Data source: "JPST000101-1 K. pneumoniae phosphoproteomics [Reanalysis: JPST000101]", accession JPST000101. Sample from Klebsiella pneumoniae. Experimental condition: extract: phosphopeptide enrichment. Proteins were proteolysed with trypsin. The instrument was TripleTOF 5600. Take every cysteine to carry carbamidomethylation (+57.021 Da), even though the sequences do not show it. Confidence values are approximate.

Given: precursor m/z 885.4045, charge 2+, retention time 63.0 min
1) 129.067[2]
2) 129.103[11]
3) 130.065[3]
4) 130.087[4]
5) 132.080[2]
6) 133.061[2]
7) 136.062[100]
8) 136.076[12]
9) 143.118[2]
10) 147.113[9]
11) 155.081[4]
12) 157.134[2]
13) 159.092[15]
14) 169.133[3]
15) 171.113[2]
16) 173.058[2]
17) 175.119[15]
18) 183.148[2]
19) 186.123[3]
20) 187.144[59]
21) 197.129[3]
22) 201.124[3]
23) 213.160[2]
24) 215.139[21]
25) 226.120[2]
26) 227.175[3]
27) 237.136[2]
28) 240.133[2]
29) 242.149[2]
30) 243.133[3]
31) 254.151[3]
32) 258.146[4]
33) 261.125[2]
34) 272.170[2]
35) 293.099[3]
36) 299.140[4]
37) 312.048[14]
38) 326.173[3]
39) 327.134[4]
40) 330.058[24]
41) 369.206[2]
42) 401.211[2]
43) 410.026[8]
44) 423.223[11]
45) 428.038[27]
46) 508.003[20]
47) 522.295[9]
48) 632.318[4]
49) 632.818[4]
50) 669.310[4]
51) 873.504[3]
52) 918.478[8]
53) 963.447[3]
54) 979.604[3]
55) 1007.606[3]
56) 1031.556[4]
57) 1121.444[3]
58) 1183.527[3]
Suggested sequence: TLEGWGYDYYVFEK
Reliability: 90%
Alternative assignments: -
Mods: none; Share of listed intensity explained: 35%; Cleavages seen: 6 of 13; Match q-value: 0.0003; Observed mass: 1768.794 Da
Peaks accounted for: y1-H2O = 129.103, y1-NH3 = 130.087, Y immonium = 136.076, y1 = 147.113, W immonium = 159.092, a2 = 187.144, b2-H2O = 197.129, b2 = 215.139, y2-H2O = 258.146, b3-H2O = 326.173, y3 = 423.223, y4 = 522.295, y7 = 963.447, y9 = 1183.527